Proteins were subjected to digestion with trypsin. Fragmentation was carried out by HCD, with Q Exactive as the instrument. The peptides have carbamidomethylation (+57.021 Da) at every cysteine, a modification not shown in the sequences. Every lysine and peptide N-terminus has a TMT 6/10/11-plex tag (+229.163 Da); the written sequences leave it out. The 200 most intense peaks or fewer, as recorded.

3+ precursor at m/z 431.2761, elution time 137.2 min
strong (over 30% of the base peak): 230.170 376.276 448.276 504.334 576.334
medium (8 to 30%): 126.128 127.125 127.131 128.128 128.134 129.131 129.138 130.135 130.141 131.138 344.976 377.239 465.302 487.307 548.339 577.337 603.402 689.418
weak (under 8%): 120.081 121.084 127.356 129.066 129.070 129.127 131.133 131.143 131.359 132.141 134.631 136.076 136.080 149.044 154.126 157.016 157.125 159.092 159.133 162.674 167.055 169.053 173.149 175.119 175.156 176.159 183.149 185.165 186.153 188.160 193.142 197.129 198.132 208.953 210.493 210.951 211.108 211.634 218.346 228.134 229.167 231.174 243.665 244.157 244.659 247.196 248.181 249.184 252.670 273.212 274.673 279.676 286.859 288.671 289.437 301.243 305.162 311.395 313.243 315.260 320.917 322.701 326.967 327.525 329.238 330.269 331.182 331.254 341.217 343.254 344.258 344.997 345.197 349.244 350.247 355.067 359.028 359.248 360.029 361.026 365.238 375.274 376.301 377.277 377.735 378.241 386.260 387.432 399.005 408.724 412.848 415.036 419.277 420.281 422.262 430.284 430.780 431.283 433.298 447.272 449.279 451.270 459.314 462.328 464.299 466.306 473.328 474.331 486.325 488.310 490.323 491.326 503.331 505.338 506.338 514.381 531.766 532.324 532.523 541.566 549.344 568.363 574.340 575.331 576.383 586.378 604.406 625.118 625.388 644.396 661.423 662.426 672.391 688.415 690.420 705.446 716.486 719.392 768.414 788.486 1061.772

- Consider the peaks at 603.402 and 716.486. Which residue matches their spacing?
  gap=113.084; residue=leucine or isoleucine (L/I); residue mass=113.084

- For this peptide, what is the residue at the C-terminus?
  Lysine (K)

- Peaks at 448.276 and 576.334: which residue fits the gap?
  It works out to 128.058, which fits glutamine (Q) (residue mass 128.059).

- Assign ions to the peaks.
  * 376.276 = y1 +K
* 504.334 = y2 +Q
* 252.670 = y2^2
* 603.402 = y3 +V
* 716.486 = y4 +I
* 377.239 = b1 +F
* 448.276 = b2 +A
* 576.334 = b3 +Q
* 689.418 = b4 +I
* 788.486 = b5 +V
* 359.248 = y1-NH3
* 486.325 = y2-H2O
* 487.307 = y2-NH3
* 244.157 = y2-NH3^2
* 586.378 = y3-NH3
* 672.391 = b4-NH3
* 349.244 = a1
* 420.281 = a2
* 548.339 = a3
* 661.423 = a4
* 228.134 = int. VQ
* 341.217 = int. QIV
* 120.081 = Imm-F
* 230.170 = whole tag
* 126.128 = tag reporter
* 127.125 = tag reporter
* 127.131 = tag reporter
* 128.128 = tag reporter
* 128.134 = tag reporter
* 129.127 = tag reporter
* 129.131 = tag reporter
* 129.138 = tag reporter
* 130.135 = tag reporter
* 130.141 = tag reporter
* 131.133 = tag reporter
* 131.138 = tag reporter
* 131.143 = tag reporter
* 121.084 = Imm-F isotope
* 132.141 = tag reporter isotope
* 231.174 = whole tag isotope
* 244.659 = y2-NH3^2 isotope
* 350.247 = a1 isotope
* 377.277 = y1 isotope
* 378.241 = b1 isotope
* 449.279 = b2 isotope
* 488.310 = y2-NH3 isotope
* 505.338 = y2 isotope
* 506.338 = y2 2nd isotope
* 549.344 = a3 isotope
* 577.337 = b3 isotope
* 604.406 = y3 isotope
* 662.426 = a4 isotope
* 690.420 = b4 isotope

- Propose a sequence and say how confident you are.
  FAQIVQK (very strong)

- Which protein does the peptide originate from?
  Mitochondrial import inner membrane translocase subunit Tim8 B (TIMM8B, Q9Y5J9), residues 74 to 80.

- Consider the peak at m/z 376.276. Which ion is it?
  What appears at m/z 376.276 is y1, namely the last residue (K), charge 1+.

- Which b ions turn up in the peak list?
  b1, b2, b3, b4 and b5.

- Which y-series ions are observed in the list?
  y1, y2, y3 and y4.